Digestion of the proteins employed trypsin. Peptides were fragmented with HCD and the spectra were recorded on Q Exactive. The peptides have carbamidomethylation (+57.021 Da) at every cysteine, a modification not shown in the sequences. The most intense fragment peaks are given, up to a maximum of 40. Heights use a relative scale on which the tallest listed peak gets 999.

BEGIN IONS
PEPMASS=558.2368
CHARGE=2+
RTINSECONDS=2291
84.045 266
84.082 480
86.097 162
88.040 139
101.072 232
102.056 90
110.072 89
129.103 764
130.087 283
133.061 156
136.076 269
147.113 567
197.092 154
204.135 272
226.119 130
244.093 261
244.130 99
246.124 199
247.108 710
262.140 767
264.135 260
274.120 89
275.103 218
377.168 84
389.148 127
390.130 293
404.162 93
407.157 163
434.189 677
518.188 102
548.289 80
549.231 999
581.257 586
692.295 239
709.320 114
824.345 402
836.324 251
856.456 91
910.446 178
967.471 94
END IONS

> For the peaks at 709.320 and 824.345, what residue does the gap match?
Spacing 115.025 -> aspartate (D), residue mass 115.027.

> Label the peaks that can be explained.
precursor-H2O++ (549.231), y2 (262.140), y1-H2O (129.103), y4 (434.189), y5 (581.257), y1 (147.113), K-NH3 immonium (84.082), y7 (824.345), b3-NH3 (390.130), y1-NH3 (130.087), Y immonium (136.076), Q-NH3 immonium (84.045), internal-DQ (244.093), a2 (264.135), b7-H2O (836.324), y6-NH3 (692.295), a1 (101.072), b2-NH3 (275.103), b3 (407.157), D immonium (88.040), b3-H2O (389.148), y6 (709.320), b4-NH3 (518.188), y2-H2O (244.130), y7-NH3++ (404.162), b2-H2O (274.120), y3 (377.168)

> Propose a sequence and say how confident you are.
QYDQFGDDK
ID confidence: 99%
Other candidates: none

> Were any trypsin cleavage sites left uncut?
No, none.

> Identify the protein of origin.
DnaJ homolog subfamily B member 12 (Dnajb12, Q9QYI4), residues 170 to 178.

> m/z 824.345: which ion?
The ion y7 accounts for m/z 824.345: the last 7 residues (DQFGDDK), charge 1+.

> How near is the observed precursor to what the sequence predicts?
The m/z should be 558.2356 in theory, so the error is +2.1 ppm.